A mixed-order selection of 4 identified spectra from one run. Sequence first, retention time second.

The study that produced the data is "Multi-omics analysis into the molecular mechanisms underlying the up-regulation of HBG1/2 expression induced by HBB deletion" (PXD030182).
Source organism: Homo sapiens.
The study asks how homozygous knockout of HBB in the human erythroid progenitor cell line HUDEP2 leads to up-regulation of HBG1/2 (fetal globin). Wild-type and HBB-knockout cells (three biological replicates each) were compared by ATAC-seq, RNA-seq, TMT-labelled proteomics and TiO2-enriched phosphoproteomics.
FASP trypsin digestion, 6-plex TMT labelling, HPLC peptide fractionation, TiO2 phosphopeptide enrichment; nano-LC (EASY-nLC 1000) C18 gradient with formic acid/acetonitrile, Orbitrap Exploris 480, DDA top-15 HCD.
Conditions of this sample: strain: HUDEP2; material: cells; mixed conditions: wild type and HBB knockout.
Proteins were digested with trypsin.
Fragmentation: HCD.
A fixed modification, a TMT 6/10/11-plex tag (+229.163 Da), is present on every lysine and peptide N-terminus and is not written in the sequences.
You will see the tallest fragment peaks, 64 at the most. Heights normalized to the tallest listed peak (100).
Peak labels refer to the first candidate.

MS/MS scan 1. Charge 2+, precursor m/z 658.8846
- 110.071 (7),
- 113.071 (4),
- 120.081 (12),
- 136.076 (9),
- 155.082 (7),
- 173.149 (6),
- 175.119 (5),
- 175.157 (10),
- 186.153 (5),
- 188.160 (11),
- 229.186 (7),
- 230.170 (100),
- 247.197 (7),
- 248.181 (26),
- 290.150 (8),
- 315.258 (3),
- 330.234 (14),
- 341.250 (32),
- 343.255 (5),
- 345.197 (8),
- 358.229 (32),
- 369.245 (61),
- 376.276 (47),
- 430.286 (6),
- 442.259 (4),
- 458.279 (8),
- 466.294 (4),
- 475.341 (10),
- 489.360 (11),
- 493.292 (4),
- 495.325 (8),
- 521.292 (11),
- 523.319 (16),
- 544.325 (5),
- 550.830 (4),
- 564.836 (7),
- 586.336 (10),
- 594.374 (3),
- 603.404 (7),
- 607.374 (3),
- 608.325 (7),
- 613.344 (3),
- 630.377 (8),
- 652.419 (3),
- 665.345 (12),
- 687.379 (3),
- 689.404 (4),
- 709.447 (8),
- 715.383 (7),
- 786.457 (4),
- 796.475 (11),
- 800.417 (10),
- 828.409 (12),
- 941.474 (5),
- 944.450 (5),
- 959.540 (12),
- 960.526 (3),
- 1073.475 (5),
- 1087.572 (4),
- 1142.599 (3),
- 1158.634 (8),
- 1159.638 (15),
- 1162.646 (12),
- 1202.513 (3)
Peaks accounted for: y_1 +K (376.276), y_2 +L (489.360), y_3 +Y (652.419), y_4 +G (709.447), y_5 +S (796.475), y_6 +Y (959.540), b_1 +Q (358.229), b_2 +Y (521.292), b_3 +S (608.325), b_4 +G (665.345), b_5 +Y (828.409), a_1 (330.234), a_2 (493.292), a_5 (800.417), imm. Y (136.076), intact tag (230.170)
What it could be:
1) QYSGYLK (prob. 0.99)
Probably co-isolated: DIQENDEEAVQVK (3+, m/z 659.02): b_2 (458.279), y_2 (475.341), b_3 (586.336), y_3 (603.404), b_4 (715.383), b_6 (944.450)
Retention time: 61.5 min

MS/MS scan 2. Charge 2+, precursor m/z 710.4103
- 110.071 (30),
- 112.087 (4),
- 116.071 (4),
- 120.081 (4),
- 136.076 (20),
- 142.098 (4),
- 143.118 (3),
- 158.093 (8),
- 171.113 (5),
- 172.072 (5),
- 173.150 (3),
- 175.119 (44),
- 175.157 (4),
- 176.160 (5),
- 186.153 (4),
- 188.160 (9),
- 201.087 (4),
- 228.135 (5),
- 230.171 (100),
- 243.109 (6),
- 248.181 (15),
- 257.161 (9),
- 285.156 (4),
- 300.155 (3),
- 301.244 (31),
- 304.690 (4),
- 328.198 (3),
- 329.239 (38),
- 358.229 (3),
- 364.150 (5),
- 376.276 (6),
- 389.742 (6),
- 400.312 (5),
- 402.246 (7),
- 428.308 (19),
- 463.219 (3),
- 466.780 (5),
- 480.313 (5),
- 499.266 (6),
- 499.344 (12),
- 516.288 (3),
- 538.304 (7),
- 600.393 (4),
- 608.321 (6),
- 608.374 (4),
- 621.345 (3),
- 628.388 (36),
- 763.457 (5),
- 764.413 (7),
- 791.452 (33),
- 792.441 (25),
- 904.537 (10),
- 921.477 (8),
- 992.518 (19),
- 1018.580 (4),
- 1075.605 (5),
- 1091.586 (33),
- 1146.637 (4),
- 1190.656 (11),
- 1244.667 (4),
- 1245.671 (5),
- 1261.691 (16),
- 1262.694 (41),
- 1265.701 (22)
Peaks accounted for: y_1 +R (175.119), y_4 +GAV (402.246), y_5 +N (516.288), y_7 +YL (792.441), y_8 +E (921.477), y_9 +A (992.518), y_10 +V (1091.586), b_1 +V (329.239), b_2 +V (428.308), b_3 +A (499.344), b_4 +E (628.388), b_5 +Y (791.452), b_6 +L (904.537), b_7 +N (1018.580), b_8 +G (1075.605), b_9 +A (1146.637), y_1-NH3 (158.093), y_2-NH3 (257.161), y_3-NH3 (328.198), y_5-NH3 (499.266), a_1 (301.244), a_2 (400.312), a_4 (600.393), a_5 (763.457), VA-CO internal (143.118), VA internal (171.113), NG internal (172.072), AE internal (201.087), LN internal (228.135), NGA internal (243.109), LNG internal (285.156), VAE internal (300.155), AEY internal (364.150), VAEY internal (463.219), imm. R-NH3 (112.087), imm. Y (136.076), intact tag (230.171)
What it could be:
1) VVAEYLNGAVR (prob. 0.99)
Retention time: 82.7 min

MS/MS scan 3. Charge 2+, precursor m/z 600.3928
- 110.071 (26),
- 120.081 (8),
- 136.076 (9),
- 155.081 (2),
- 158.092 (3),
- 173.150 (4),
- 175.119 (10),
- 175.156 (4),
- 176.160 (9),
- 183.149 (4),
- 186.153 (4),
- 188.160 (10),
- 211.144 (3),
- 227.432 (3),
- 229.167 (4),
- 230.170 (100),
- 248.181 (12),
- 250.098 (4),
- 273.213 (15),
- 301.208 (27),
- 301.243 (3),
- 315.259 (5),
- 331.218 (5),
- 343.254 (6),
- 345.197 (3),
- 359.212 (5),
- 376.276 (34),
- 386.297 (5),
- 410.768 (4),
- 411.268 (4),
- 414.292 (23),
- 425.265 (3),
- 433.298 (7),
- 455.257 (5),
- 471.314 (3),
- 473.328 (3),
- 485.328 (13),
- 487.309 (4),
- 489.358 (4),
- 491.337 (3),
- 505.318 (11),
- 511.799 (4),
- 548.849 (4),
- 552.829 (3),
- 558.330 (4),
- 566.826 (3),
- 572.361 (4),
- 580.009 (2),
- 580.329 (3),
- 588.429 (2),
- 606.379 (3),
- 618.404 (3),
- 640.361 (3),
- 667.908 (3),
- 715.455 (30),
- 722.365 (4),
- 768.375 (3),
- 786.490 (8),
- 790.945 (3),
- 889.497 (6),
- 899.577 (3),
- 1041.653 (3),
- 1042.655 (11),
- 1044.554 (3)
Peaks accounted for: y_1 +K (376.276), y_2 +E (505.318), y_3 +I (618.404), y_4 +P (715.455), y_5 +A (786.490), y_6 +L (899.577), b_1 +A (301.208), b_2 +L (414.292), b_3 +A (485.328), y_2-H2O (487.309), a_1 (273.213), a_2 (386.297), intact tag (230.170)
What it could be:
1) ALAPIEK (prob. 0.99)
Retention time: 70.7 min

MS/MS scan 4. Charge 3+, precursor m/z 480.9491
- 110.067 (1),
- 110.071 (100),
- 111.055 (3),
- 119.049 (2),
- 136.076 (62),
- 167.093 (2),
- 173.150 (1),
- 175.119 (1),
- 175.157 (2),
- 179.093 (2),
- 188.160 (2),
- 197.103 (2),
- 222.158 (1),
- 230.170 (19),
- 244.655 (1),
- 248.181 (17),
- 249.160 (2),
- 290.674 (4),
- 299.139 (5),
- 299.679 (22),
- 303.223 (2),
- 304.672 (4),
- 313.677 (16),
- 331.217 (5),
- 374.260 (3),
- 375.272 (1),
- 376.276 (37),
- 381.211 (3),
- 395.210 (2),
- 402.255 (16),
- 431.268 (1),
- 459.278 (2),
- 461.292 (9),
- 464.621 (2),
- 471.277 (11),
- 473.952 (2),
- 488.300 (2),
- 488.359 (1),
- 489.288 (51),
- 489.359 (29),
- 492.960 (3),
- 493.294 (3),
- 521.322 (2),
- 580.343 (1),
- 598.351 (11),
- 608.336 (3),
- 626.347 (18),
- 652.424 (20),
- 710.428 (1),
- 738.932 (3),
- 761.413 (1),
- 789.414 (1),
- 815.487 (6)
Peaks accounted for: y_1 +K (376.276), y_2 +I (489.359), y_3 +Y (652.424), y_4 +Y (815.487), b_1 +T (331.217), b_2 +A (402.255), b_3 +S (489.288), b_4 +H (626.347), b_4++ (313.677), b_5 +Y (789.414), b_5++ (395.210), b_3-H2O (471.277), b_4-H2O (608.336), b_4-H2O++ (304.672), a_1 (303.223), a_2 (374.260), a_3 (461.292), a_4 (598.351), a_5 (761.413), imm. H (110.071), imm. Y (136.076), intact tag (230.170)
What it could be:
1) TASHYYIK (prob. 0.99)
Retention time: 48.1 min